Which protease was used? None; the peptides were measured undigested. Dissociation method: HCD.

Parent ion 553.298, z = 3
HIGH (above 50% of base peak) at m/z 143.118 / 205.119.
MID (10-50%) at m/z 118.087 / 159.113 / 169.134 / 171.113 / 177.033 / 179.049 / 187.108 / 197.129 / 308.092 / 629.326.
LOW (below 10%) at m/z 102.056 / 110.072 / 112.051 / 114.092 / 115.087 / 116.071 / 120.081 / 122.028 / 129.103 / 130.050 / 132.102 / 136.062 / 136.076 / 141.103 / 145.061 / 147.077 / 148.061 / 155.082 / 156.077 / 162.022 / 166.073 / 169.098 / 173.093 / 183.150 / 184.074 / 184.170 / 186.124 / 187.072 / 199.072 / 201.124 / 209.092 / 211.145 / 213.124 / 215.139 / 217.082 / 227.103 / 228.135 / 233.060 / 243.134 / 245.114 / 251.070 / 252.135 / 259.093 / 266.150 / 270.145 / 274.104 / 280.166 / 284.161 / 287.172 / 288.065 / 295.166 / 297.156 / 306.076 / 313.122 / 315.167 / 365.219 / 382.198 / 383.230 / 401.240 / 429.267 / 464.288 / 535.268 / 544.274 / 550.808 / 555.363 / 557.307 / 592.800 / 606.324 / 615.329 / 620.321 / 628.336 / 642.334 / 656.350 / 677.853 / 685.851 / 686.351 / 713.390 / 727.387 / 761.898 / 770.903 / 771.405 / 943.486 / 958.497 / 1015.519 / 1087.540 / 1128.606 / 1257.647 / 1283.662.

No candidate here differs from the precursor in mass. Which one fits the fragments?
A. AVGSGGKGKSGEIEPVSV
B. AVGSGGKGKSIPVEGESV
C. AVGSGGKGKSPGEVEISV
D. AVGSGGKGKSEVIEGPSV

A, AVGSGGKGKSGEIEPVSV.

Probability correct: 0.99
Labelled peaks:
118.087,y1
205.119,y2
401.240,y4
171.113,b2
228.135,b3
315.167,b4
557.307,b7
1015.519,b12
1128.606,b13
1257.647,b14
629.326,b14(2+)
677.853,b15(2+)
727.387,b16(2+)
770.903,b17(2+)
187.108,y2-H2O
383.230,y4-H2O
297.156,b4-H2O
620.321,b14-H2O(2+)
761.898,b17-H2O(2+)
143.118,a2
287.172,a4
145.061,GS internal
169.134,PV-CO internal
186.124,GK internal
187.072,GE internal
197.129,PV internal
209.092,EP-H2O internal
215.139,EI-CO internal
227.103,EP internal
243.134,EI internal
266.150,PVS-H2O internal
274.104,SGE internal
284.161,PVS internal
102.056,immonium E
771.405,b17(2+) M+1